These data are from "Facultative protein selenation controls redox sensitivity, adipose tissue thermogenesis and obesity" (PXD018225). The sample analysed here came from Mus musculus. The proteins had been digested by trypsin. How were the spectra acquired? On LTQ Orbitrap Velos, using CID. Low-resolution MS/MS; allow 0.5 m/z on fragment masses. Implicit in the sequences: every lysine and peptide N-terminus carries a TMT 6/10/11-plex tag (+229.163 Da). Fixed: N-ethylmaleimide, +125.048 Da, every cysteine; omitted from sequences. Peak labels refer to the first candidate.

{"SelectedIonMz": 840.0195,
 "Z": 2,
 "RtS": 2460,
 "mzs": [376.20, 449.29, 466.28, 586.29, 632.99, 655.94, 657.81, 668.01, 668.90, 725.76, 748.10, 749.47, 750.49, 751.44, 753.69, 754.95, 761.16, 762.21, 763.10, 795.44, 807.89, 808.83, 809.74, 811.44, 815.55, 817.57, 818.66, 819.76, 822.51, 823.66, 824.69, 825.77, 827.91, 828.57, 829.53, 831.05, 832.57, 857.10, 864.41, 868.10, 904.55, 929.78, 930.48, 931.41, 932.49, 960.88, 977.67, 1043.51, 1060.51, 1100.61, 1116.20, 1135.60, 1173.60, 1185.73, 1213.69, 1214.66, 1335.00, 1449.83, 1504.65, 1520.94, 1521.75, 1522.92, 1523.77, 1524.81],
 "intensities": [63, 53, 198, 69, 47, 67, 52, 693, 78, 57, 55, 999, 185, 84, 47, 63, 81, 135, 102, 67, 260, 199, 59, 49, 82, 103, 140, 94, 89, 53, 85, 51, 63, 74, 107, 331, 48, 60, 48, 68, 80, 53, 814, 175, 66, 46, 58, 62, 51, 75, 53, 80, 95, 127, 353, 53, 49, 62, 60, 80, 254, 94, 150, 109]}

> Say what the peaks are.
449.29 -> y4-NH3, 466.28 -> y4, 668.01 -> y10++, 749.47 -> y7, 750.49 -> y7 iso1, 815.55 -> b3, 831.05 -> p-H2O++, 864.41 -> y8, 930.48 -> b4, 931.41 -> b4 iso1, 977.67 -> y9, 1043.51 -> b5, 1100.61 -> b6, 1185.73 -> a7, 1213.69 -> b7, 1214.66 -> b7 iso1, 1335.00 -> y10

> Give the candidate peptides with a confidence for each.
DKIDIGLPPPR
Confidence: confident

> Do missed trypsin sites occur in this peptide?
The peptide has 1, after K2.

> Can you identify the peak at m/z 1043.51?
The ion observed at m/z 1043.51 is b5. It represents the first 5 residues (DKIDI), charge 1+.